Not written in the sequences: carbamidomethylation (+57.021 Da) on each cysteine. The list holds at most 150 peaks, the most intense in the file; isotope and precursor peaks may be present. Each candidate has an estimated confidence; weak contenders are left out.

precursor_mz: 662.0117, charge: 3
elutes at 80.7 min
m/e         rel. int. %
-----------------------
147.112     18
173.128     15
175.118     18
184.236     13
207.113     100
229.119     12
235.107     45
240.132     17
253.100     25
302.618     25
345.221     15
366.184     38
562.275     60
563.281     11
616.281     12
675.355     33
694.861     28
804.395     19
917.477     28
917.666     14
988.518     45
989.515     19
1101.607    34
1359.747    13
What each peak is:
175.118  y_1
207.113  a_2
229.119  int VE
235.107  b_2
345.221  y_3
562.275  y_5
563.281  y_5+i
675.355  y_6
804.395  y_7
917.477  y_8
988.518  y_9
989.515  y_9+i
1101.607  y_10
Leading candidate: SFVEYEKLALELGCGLR
Certainty: 0.99
Modifications: only the fixed ones | Formula: C89H142N22O27S | Calculated monoisotopic mass: 1983.0135 Da | Backbone bonds with an ion: 9 of 16 | Source protein: AMP-dependent synthetase/ligase domain-containing protein (ASPBRDRAFT_43208, A0A1L9UJP5) | Residues: 119-135 | Protein's organism: Aspergillus brasiliensis | Residues whose order the peaks leave open: S1-F2, V3-K7, G13-C14, G15-L16

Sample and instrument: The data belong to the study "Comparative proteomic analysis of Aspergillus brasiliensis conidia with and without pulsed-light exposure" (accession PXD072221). Material from Aspergillus brasiliensis CBS 101740 was analysed. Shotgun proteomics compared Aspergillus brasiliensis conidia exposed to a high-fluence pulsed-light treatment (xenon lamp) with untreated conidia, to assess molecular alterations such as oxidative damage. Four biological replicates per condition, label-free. Sample details: strain: CBS 101740; material: conidia; treatment: untreated control; dose: 0 J/cm2. Proteins were proteolysed with trypsin. Instrument = Q Exactive HF.